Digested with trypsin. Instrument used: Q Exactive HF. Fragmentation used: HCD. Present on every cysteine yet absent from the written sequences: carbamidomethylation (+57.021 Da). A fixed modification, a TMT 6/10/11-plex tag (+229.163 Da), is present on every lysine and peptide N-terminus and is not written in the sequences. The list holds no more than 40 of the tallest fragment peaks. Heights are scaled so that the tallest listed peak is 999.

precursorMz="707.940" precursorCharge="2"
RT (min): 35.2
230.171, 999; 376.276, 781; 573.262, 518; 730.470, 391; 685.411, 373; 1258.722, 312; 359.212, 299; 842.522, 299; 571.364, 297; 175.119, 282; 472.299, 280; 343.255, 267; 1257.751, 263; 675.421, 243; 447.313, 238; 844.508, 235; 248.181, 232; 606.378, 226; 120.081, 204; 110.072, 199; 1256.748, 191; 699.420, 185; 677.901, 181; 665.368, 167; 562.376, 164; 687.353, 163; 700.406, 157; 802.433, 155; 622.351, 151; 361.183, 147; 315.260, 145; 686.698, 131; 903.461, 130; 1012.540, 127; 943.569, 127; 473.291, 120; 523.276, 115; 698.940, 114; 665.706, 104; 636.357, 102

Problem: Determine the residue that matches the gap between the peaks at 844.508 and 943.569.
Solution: Spacing 99.061 -> valine (V), residue mass 99.068.

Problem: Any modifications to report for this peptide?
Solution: None to report.

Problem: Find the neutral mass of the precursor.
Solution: 1413.865 Da, where the mass equals 2 times (m/z − 1.00728).

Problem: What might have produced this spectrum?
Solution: ELVNPASVK (near certain)

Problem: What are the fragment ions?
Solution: 230.171 (whole tag) | 359.212 (b1) | 376.276 (y1) | 472.299 (b2) | 562.376 (y3) | 571.364 (b3) | 685.411 (b4) | 699.420 (precursor-NH3(2+)) | 730.470 (y5) | 844.508 (y6) | 943.569 (y7)

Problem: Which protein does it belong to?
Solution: Membrane-bound transcription factor site-1 protease (Mbtps1, Q9WTZ3), residues 435 to 443.